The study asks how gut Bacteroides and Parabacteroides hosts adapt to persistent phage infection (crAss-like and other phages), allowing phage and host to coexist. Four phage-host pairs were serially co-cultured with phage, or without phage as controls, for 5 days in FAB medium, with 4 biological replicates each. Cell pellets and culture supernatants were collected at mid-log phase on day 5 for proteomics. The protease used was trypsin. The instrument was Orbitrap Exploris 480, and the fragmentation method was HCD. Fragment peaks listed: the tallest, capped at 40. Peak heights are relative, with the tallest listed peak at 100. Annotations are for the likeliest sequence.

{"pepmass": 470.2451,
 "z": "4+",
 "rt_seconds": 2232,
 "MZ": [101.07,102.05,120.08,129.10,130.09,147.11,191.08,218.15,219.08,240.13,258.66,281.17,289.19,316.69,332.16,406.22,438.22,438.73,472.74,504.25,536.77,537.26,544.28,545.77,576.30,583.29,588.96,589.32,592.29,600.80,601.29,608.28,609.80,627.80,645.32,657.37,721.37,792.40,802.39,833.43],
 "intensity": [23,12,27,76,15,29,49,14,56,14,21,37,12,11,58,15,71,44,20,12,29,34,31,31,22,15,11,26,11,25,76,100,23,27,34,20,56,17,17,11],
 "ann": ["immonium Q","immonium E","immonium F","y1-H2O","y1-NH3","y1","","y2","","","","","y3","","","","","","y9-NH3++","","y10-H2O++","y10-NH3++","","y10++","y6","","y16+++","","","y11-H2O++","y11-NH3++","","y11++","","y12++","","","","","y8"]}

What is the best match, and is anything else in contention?
#1 IKEFAAQEQEKSAEAAK - 99%
Another precursor seems to contribute: M[Oxidation]AIANTM[Oxidation]R, 2+, precursor 470.22. Ions: b2 219.08, b3 332.16, y5 608.28, y6 721.37, y7 792.40